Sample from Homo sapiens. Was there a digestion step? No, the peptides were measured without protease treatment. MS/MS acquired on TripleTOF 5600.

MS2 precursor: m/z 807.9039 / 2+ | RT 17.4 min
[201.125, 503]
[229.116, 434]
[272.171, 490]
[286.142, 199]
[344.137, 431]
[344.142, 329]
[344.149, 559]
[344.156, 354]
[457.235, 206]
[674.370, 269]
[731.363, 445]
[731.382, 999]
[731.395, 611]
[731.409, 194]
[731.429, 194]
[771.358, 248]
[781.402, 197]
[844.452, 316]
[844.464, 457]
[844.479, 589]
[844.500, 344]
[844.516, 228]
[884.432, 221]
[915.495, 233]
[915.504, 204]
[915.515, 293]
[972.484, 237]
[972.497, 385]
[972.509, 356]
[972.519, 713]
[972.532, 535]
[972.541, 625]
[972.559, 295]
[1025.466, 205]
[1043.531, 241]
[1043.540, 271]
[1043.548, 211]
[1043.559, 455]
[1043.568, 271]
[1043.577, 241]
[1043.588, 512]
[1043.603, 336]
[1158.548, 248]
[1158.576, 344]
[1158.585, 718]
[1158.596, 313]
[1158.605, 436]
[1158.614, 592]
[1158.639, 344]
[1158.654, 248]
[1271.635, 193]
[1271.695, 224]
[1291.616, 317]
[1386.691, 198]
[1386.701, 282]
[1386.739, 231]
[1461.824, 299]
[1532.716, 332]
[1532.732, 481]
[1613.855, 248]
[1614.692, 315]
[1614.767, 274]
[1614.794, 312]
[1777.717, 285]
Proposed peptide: VEDIDAGAIGQRLSNG
Probability: 0.99
Mods: none
Theoretical neutral mass: 1613.8009 Da
Precursor error: -4.7 ppm
Cleavages seen: 9 of 15
Species: Homo sapiens
Measured neutral mass: 1613.793 Da
Order taken from the database: V1-E2, Q11-G16
Fragment matches:
y6: 674.37
y7: 731.38
y8: 844.46
y9: 915.50
y10: 972.52
y11: 1043.56
y12: 1158.59
y13: 1271.70
y14: 1386.70
b2: 229.12
b3: 344.14
b4: 457.24
b8: 771.36
b9: 884.43
a2: 201.13